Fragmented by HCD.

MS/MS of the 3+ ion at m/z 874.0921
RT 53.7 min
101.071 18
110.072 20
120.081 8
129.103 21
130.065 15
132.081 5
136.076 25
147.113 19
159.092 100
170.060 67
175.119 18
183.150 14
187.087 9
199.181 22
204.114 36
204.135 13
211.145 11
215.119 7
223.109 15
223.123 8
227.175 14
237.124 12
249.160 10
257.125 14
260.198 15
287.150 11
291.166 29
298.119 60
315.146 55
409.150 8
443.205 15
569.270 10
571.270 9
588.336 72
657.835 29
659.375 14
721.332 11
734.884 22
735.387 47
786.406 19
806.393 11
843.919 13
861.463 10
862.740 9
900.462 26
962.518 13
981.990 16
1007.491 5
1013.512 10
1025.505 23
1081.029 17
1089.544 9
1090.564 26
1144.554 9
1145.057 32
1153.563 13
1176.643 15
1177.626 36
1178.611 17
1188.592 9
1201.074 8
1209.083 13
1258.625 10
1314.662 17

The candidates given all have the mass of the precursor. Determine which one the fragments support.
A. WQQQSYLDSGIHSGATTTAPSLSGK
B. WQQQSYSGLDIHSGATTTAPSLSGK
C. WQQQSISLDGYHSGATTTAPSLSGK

Choice A, WQQQSYLDSGIHSGATTTAPSLSGK.

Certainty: confident, 99%
Peak assignments:
ion	m/z
imm Q	101.071
imm H	110.072
y1-18	129.103
imm Y	136.076
y1	147.113
imm W	159.092
y2	204.135
internal QQ	257.125
a2	287.150
y3	291.166
b2-17	298.119
b2	315.146
b3	443.205
b4	571.270
y6	588.336
y14(2+)	657.835
y7	659.375
y17(2+)	786.406
y18(2+)	843.919
y9	861.463
y19(2+)	900.462
y10	962.518
y20(2+)	981.990
y21(2+)	1025.505
y22-17(2+)	1081.029
y22(2+)	1089.544
y12	1090.564
y23-18(2+)	1144.554
y23-17(2+)	1145.057
y23(2+)	1153.563
y13	1177.626
b23(2+)	1209.083
y14	1314.662